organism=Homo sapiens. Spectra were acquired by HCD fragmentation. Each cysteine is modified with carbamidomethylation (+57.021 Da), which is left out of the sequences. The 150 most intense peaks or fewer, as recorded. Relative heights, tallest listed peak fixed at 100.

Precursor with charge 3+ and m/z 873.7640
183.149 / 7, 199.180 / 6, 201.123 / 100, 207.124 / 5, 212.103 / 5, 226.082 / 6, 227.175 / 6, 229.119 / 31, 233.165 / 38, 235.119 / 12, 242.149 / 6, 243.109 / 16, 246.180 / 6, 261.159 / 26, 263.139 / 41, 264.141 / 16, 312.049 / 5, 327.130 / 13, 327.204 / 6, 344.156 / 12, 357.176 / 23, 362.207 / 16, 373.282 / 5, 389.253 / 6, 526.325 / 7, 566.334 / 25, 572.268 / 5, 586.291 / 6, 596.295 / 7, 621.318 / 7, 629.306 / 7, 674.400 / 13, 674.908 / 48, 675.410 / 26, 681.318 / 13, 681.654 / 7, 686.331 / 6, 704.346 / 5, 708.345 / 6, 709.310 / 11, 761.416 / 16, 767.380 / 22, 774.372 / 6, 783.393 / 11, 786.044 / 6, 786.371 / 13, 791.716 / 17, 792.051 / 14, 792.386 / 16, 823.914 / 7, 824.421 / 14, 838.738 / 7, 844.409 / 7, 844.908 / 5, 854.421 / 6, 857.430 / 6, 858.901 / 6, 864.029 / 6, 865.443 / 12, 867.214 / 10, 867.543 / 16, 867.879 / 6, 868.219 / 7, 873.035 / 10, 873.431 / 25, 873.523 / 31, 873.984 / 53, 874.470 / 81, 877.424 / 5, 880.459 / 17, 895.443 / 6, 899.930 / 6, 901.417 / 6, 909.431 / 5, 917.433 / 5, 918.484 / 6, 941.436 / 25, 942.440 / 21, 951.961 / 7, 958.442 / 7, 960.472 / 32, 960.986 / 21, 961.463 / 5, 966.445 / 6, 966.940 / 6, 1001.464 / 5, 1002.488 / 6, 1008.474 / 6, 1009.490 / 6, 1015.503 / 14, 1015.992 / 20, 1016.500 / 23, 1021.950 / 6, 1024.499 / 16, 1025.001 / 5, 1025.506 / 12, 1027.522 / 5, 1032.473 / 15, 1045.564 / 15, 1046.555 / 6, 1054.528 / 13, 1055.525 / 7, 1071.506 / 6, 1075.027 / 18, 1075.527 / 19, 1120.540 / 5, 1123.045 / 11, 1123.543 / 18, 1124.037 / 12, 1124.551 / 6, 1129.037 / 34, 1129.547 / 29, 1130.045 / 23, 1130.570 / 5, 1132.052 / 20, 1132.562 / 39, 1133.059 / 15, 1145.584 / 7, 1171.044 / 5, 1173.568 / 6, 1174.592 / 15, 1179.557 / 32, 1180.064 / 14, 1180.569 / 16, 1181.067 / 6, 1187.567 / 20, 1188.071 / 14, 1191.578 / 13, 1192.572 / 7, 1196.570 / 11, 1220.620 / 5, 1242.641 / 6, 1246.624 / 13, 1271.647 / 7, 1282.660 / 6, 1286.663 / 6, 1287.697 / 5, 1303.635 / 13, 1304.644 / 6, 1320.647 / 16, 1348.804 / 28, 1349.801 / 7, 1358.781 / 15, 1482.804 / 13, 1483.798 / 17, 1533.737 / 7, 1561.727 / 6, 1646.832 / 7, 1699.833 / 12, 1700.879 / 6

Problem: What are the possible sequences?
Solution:
1. DIQNTQCLLNVEHLSAGCPHVTL	99%

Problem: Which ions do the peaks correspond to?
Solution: y5+ at 566.33, y7+ at 783.39, y8+ at 854.42, y9+ at 941.44, y10+ at 1054.53, y11+ at 1191.58, y11++ at 596.30, y12+ at 1320.65, y14+ at 1533.74, y14++ at 767.38, y15+ at 1646.83, y15++ at 823.91, y16++ at 880.46, y17++ at 960.47, y18++ at 1024.50, y19++ at 1075.03, y20++ at 1132.05, b2+ at 229.12, b3+ at 357.18, b5+ at 572.27, y6-H2O+ at 708.35, y11-H2O+ at 1173.57, y17-NH3++ at 951.96, y18-H2O++ at 1015.50, y18-NH3++ at 1015.99, y20-H2O++ at 1123.05, y20-NH3++ at 1123.54, y21-NH3++ at 1187.57, b13-H2O++ at 774.37, a2+ at 201.12, int LNV at 327.20, int QNT at 344.16, y9+ isotope at 942.44, y18-NH3++ isotope at 1016.50, y18++ isotope at 1025.00, y18++ 2nd isotope at 1025.51, y10+ isotope at 1055.53, y19++ isotope at 1075.53, y20-NH3++ isotope at 1124.04, y20++ isotope at 1132.56, y20++ 2nd isotope at 1133.06, y21-NH3++ isotope at 1188.07, y11+ isotope at 1192.57

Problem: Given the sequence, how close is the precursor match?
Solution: Using the theoretical m/z of 873.7600, one obtains an error of +4.6 ppm.

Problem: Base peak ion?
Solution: m/z 201.123 represents a2+, namely the first 2 residues (DI), charge 1+, minus CO.

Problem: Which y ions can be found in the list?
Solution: y5, y7, y8, y9, y10, y11, y12, y14, y15, y16, y17, y18, y19 and y20.